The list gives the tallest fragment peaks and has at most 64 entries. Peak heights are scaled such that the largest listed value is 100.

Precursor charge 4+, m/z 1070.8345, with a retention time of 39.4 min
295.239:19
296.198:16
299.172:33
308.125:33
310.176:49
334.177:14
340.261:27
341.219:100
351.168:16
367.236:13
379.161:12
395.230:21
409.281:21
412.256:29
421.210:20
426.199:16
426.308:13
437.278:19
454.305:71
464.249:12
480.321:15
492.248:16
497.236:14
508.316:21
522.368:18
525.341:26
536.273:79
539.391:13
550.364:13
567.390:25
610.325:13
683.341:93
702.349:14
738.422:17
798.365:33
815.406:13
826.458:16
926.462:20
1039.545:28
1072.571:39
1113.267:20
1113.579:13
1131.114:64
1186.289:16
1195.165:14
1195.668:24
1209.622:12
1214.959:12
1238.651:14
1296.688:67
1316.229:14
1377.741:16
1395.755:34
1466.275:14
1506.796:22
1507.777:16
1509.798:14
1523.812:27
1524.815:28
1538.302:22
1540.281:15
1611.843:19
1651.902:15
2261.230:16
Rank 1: LLINLASGYLFGSGEDQLKPAGAEALKQVGSILKDFPEYK (99%)
PTMs: none
Theoretical neutral mass: 4279.2780 Da
Error: +7.2 ppm
Intensity explained: 74%
Taxon: Nitrospira moscoviensis
Order not fixed by the main ion series: S7-L10, G14-L18, P20-L26, G30-I32, P37-E38, Y39-K40
Fragment assignments: 341.219 LIN internal, 683.341 y5, 536.273 y4, 454.305 b4, 1296.688 y11, 1131.114 y21^2, 310.176 y2, 1395.755 y12, 308.125 SGY internal, 299.172 NLA internal, 798.365 y6, 412.256 INLA internal, 1524.815 y13 isotope, 1039.545 y8, 1523.812 y13, 340.261 b3, 567.390 b5, 1195.668 y22^2 isotope, 1506.796 y13-17, 1538.302 y29^2, 421.210 y3-18, 926.462 y7, 1611.843 y30^2, 437.278 b4-17, 1377.741 y12-18, 2261.230 y21, 826.458 y14^2, 426.199 PAGAE internal, 1651.902 y14, 1238.651 y35^3, 334.177 GYL internal, 497.236 PAGAEA internal, 1509.798 y28^2, 1195.165 y22^2, 1466.275 y27^2, 426.308 a4, 539.391 a5, 550.364 b5-17, 1214.959 y34^3, 379.161 ASGY internal

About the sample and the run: The material is from Nitrospira moscoviensis. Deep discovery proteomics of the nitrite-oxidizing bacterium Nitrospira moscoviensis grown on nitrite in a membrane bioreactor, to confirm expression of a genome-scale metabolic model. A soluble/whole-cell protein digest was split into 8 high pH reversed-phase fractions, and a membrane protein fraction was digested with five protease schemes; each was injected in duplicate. Recorded for this sample: strain: M-1; genome: NZ_CP011801.1; material: cells; medium: NOB mineral salts medium with nitrite; setting: membrane bioreactor, steady state; extract: membrane protein fraction (DDM solubilised). The enzyme used for digestion was trypsin. MS used: Q Exactive.